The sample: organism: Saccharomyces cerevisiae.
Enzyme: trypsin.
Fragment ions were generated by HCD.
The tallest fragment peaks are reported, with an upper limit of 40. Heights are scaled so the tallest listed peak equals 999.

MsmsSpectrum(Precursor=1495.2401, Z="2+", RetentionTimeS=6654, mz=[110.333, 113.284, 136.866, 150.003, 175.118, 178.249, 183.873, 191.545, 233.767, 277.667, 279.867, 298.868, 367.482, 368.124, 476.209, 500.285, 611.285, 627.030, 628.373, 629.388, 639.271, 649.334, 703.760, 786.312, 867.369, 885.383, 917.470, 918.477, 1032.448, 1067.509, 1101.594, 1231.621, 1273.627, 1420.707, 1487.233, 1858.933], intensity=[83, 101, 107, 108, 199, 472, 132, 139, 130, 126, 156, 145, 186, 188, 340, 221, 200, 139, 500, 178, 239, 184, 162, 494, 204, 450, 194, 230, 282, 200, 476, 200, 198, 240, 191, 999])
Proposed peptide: [Acetyl]-FASAGYM[Oxidation]VFVPDILFGDAISSDKPIDR [0.90]
Mass error: +2.6 ppm
Explained intensity: 62%
Bond coverage: 13 of 26
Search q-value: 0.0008
Interpreted peaks:
175.118	y_1
368.124	int(GYM[Oxidation])
476.209	b_5
500.285	y_4
611.285	a_6
628.373	y_5
639.271	b_6
786.312	b_7
867.369	b_8-H2O
885.383	b_8
917.470	y_8
1032.448	b_9
1101.594	y_10
1273.627	y_12
1420.707	y_13
1858.933	y_17